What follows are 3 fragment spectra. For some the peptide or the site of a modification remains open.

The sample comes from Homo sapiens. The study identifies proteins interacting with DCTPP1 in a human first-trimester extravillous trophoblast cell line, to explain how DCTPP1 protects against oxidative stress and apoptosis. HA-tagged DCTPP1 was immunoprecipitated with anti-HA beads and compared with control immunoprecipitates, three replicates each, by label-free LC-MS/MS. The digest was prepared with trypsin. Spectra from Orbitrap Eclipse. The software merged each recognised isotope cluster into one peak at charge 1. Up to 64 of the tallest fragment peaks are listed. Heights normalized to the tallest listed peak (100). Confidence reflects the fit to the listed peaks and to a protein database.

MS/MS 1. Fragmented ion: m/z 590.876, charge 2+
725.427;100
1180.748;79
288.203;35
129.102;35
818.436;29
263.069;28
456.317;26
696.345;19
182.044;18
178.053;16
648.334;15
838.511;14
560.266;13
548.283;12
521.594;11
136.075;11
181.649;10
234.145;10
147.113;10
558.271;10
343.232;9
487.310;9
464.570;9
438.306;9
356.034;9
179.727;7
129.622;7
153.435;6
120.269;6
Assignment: TLKLPPKDLR [strong, 90%]
Explained intensity: 34% | Bonds covered: 3 of 9 | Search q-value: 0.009 | Organism: Homo sapiens
Ion assignments: 288.203 -> y2; 725.427 -> y6; 838.511 -> y7; 343.232 -> b3; 456.317 -> b4; 438.306 -> b4-H2O

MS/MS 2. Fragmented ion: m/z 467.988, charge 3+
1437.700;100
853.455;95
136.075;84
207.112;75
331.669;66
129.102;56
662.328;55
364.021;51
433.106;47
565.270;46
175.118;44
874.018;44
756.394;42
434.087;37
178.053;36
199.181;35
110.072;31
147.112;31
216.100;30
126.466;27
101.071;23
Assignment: none found

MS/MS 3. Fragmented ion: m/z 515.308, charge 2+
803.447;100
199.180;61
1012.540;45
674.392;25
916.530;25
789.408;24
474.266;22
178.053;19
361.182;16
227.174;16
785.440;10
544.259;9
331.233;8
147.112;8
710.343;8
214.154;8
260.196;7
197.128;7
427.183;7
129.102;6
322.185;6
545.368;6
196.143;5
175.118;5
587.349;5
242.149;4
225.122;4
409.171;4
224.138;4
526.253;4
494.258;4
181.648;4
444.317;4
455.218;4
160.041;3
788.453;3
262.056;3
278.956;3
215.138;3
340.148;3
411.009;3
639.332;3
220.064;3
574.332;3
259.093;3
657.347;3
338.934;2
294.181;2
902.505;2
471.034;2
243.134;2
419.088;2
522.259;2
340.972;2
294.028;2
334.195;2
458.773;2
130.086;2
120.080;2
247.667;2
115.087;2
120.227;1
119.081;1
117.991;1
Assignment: IIEETLALK [strong, 90%]
Explained intensity: 49% | Bonds covered: 7 of 8 | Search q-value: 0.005 | Organism: Homo sapiens
Ion assignments: 147.112 -> y1; 260.196 -> y2; 331.233 -> y3; 444.317 -> y4; 545.368 -> y5; 803.447 -> y7; 916.530 -> y8; 458.773 -> y8²⁺; 227.174 -> b2; 129.102 -> y1-H2O; 130.086 -> y1-NH3; 785.440 -> y7-H2O; 199.180 -> a2; 197.128 -> internal-TL-H2O; 215.138 -> internal-TL; 225.122 -> internal-IE-H2O; 243.134 -> internal-IE; 259.093 -> internal-EE